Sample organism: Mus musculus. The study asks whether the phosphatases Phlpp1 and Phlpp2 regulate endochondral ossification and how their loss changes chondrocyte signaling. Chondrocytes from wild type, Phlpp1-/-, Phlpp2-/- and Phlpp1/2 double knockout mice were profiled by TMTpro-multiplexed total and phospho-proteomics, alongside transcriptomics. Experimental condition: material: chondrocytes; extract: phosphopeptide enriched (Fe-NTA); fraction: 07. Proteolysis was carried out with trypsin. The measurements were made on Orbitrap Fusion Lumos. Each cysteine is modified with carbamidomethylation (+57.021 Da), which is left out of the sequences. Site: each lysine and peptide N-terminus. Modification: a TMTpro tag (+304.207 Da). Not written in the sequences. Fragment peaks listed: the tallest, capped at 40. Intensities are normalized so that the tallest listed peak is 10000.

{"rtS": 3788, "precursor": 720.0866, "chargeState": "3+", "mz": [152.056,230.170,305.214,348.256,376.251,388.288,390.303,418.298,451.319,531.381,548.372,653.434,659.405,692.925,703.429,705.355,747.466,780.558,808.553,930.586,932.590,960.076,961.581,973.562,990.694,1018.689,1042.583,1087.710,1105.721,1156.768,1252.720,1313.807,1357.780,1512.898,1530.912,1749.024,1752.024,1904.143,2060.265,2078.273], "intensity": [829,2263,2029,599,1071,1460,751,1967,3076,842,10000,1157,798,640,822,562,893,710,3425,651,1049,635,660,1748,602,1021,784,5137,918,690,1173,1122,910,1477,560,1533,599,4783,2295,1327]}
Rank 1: AKPLS[+79.9663]PEAQPK
Confidence in the match: 99%
Formula: C76[13C]21H164N17[15N]6O28P | Error: -0.0 ppm | Matched intensity: 57% | Bonds covered: 7 of 10 | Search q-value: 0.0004 | Observed mass: 2157.238 Da | Order taken from the database: P3-L4, P6-E7, A8-Q9
Labelled peaks:
  305.214 cleaved tag
  348.256 a1
  376.251 b1
  451.319 y1
  548.372 y2
  659.405 y3-NH3
  692.925 b8-H3PO4^2
  747.466 y4
  780.558 a2
  808.553 b2
  973.562 y6
  990.694 a4
  1018.689 b4
  1042.583 y7-H3PO4
  1087.710 b5-H3PO4
  1252.720 y9-H3PO4
  1313.807 b7-H3PO4
  1512.898 b9-H3PO4